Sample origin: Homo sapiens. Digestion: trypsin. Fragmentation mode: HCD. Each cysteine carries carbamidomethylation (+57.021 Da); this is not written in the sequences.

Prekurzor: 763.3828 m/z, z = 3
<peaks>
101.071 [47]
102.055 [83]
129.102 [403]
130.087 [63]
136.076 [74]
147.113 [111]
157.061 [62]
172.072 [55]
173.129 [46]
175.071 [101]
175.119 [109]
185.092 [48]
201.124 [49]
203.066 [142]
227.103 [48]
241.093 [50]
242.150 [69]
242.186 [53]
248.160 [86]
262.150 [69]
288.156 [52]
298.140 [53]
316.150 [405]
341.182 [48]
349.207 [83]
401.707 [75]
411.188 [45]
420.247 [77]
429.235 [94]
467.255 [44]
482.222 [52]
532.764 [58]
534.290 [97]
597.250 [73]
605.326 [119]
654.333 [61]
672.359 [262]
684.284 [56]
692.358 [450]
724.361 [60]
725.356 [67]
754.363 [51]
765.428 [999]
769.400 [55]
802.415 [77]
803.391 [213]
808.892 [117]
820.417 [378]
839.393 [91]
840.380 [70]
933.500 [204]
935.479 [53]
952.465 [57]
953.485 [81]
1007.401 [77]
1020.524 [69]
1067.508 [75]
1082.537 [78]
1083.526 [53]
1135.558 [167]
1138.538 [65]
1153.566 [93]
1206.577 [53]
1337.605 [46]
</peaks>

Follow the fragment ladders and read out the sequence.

The uncharged mass of the precursor at m/z 763.3828 (3+) is 2287.127 Da.

y ladder as read from the C-terminus, with water plus a proton (19.018) as the base:
y1 147.113: +128.095 = K
y2 248.160: +101.047 = T
y3 349.207: +101.047 = T
y4 420.247: +71.040 = A
y5 534.290: +114.043 = N
y6 605.326: +71.036 = A
y7 692.358: +87.032 = S
y8 820.417: +128.059 = Q
y9 933.500: +113.083 = L/I
y10 1020.524: +87.024 = S
y11 1135.558: +115.034 = maybe D
Last y ion to whole peptide (MH+): 1152.58 = an unread stretch

Take a proton (1.007) as the start and read the b series from the N-terminus:
b2 203.066: +202.059 = a mass that would fit A + M, or D + S
b3 316.150: +113.084 = L/I
b4 429.235: +113.085 = L/I
b6 672.359: +243.124 = a mass that would fit D + K, or R + S
b(n) 1082.537: +410.178 = an unread stretch
b(n) 1153.566: +71.029 = A

Putting the steps together: [202.059 Da]LL[243.124 Da][410.178 Da]A[115.034 Da]SLQSANATTK. This is not a full sequence. L = Leu or Ile.

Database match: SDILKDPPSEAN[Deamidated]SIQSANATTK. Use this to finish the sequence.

202.059: SD, 202.059 by calculation
243.124: KD, 243.122 by calculation
410.178: PPSE, 410.180 by calculation
115.034: N[Deamidated], 115.027 by calculation
The whole peptide comes to 2287.118 Da, against 2287.127 measured.

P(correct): 99%
Peaks accounted for:
  101.071 Imm-Q
  102.055 Imm-E
  129.102 y1-H2O
  130.087 y1-NH3
  147.113 y1
  173.129 int SI-CO
  175.071 a2
  185.092 int PS
  201.124 int SI
  203.066 b2
  242.150 int IQ
  242.186 int LK
  248.160 y2
  288.156 a3
  298.140 b3-H2O
  316.150 b3
  341.182 int KDP
  349.207 y3
  401.707 y8-H2O++
  411.188 int PPSE
  420.247 y4
  429.235 b4
  467.255 y9++
  482.222 int PPSEA
  532.764 b10-H2O++
  534.290 y5
  597.250 int PPSEAN[Deamidated]
  605.326 y6
  672.359 b6
  692.358 y7
  803.391 y8-NH3
  808.892 y16++
  820.417 y8
  933.500 y9
  935.479 b9-H2O
  1020.524 y10
  1082.537 b10
  1135.558 y11
  1153.566 b11